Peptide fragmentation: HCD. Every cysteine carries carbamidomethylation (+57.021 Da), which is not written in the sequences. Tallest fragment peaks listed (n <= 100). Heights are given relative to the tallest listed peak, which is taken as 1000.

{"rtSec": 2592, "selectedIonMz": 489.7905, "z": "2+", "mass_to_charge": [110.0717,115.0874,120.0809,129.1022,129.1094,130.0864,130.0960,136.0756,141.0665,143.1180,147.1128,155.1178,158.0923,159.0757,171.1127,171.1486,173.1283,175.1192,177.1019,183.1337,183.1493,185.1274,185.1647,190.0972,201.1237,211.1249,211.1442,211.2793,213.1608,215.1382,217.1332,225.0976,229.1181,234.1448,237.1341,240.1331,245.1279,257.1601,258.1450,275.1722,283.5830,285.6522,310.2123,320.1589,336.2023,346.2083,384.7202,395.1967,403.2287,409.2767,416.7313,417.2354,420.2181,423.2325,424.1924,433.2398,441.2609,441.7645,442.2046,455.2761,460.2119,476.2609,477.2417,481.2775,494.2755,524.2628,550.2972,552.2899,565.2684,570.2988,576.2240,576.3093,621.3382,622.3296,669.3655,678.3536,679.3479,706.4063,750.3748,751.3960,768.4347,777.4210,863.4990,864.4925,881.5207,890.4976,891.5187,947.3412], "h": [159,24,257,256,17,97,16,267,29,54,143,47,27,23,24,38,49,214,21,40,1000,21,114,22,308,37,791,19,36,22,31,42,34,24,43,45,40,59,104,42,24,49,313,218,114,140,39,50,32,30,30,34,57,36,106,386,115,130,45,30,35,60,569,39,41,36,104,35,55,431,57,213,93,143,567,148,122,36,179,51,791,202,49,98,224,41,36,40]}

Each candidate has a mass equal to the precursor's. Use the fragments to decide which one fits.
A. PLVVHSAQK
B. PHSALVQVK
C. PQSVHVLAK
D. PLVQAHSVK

Option: A; peptide: PLVVHSAQK. Matched ions (b and y): 15 for A, 4 for B, 4 for C and 9 for D.

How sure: 99%
What each peak is: 147.1128 y1+, 275.1722 y2+, 346.2083 y3+, 433.2398 y4+, 570.2988 y5+, 285.6522 y5++, 669.3655 y6+, 768.4347 y7+, 384.7202 y7++, 881.5207 y8+, 441.2609 y8++, 211.1442 b2+, 310.2123 b3+, 409.2767 b4+, 416.7313 b8++, 129.1022 y1-H2O+, 130.0864 y1-NH3+, 257.1601 y2-H2O+, 258.1450 y2-NH3+, 552.2899 y5-H2O+, 863.4990 y8-H2O+, 864.4925 y8-NH3+, 183.1493 a2+, 481.2775 precursor-NH3++, 141.0665 int(SA-H2O), 159.0757 int(SA), 185.1647 int(LV-CO), 213.1608 int(LV), 225.0976 int(HS), 237.1341 int(VH), 336.2023 int(VVH), 423.2325 int(VVHS), 424.1924 int(HSAQ), 110.0717 immonium H, 441.7645 y8++ isotope